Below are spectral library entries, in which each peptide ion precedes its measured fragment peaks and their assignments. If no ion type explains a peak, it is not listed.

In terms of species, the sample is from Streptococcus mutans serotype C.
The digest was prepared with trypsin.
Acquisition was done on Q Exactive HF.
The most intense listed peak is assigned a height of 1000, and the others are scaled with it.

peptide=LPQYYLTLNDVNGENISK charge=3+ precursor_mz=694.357
mz: 147.113; ab: 108; annotation: y(1) / mz: 234.143; ab: 330; annotation: y(2) / mz: 301.115; ab: 194; annotation: int. NGE / mz: 343.160; ab: 88; annotation: int. LND
mz: 347.228; ab: 287; annotation: y(3) / mz: 389.181; ab: 298; annotation: int. PQY / mz: 415.157; ab: 176; annotation: int. NGEN / mz: 461.271; ab: 113; annotation: y(4)
mz: 502.263; ab: 106; annotation: b(4) / mz: 552.244; ab: 199; annotation: int. PQYY / mz: 647.334; ab: 419; annotation: y(6) / mz: 665.328; ab: 592; annotation: b(5)
mz: 744.348; ab: 96; annotation: y(7)-NH3 / mz: 750.415; ab: 100; annotation: a(6) / mz: 761.377; ab: 1000; annotation: y(7) / mz: 778.411; ab: 265; annotation: b(6)
mz: 860.452; ab: 355; annotation: y(8) / mz: 861.447; ab: 522; annotation: b(7)-H2O / mz: 879.468; ab: 184; annotation: b(7) / mz: 957.457; ab: 81; annotation: y(9)-H2O
mz: 975.483; ab: 108; annotation: y(9) / mz: 1072.482; ab: 103; annotation: y(10)-NH3 / mz: 1221.613; ab: 285; annotation: b(10)
Match confidence: 99%

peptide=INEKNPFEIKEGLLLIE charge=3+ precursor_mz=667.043
mz: 148.060; ab: 962; annotation: y(1) / mz: 211.108; ab: 145; annotation: b(2)-NH3 / mz: 228.134; ab: 489; annotation: b(2) / mz: 261.144; ab: 825; annotation: y(2)
mz: 284.196; ab: 162; annotation: int. GLL / mz: 300.152; ab: 317; annotation: int. EGL / mz: 339.163; ab: 158; annotation: b(3)-H2O / mz: 357.174; ab: 367; annotation: b(3)
mz: 374.170; ab: 202; annotation: int. PFE / mz: 428.249; ab: 237; annotation: int. IKEG / mz: 485.272; ab: 179; annotation: b(4) / mz: 581.303; ab: 155; annotation: b(5)-H2O
mz: 582.291; ab: 170; annotation: b(5)-NH3 / mz: 599.313; ab: 1000; annotation: b(5) / mz: 756.907; ab: 191; annotation: b(13)(2+) / mz: 813.439; ab: 158; annotation: b(14)(2+)
mz: 972.475; ab: 544; annotation: b(8) / mz: 1068.543; ab: 162; annotation: b(9)-NH3 / mz: 1085.559; ab: 563; annotation: b(9) / mz: 1213.642; ab: 145; annotation: b(10)
Match confidence: 99%